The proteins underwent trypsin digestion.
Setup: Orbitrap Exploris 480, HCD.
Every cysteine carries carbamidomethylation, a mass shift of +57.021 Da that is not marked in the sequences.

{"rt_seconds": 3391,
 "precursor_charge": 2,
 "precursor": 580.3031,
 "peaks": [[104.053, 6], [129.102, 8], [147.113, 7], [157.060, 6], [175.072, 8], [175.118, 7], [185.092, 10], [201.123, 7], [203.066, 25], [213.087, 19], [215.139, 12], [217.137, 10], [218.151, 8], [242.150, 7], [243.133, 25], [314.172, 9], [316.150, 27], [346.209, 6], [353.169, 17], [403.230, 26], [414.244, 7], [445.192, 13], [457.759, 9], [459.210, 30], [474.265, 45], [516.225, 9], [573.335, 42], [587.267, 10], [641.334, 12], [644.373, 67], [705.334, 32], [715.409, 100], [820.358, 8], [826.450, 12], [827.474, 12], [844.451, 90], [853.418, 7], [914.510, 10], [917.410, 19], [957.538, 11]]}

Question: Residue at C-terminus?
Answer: K (lysine).

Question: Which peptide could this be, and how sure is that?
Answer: SDIEAAVAGGAAK (confidence 99%)

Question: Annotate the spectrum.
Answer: y1 147.113, y2 218.151, y4 346.209, y5 403.230, y6 474.265, y7 573.335, y8 644.373, y9 715.409, y10 844.451, y11 957.538, b2 203.066, b3 316.150, b4 445.192, b5 516.225, b6 587.267, y1-H2O 129.102, y2-NH3 201.123, a2 175.072, int(IE-CO) 215.139, int(IE) 243.133, int(IEA) 314.172
Likely interfering peptide: AGLPDPTM(ox)NAR, charge 2, m/z 579.78; its peaks: y1 175.118, b3 242.150, y6 705.334, y7 820.358, y8 917.410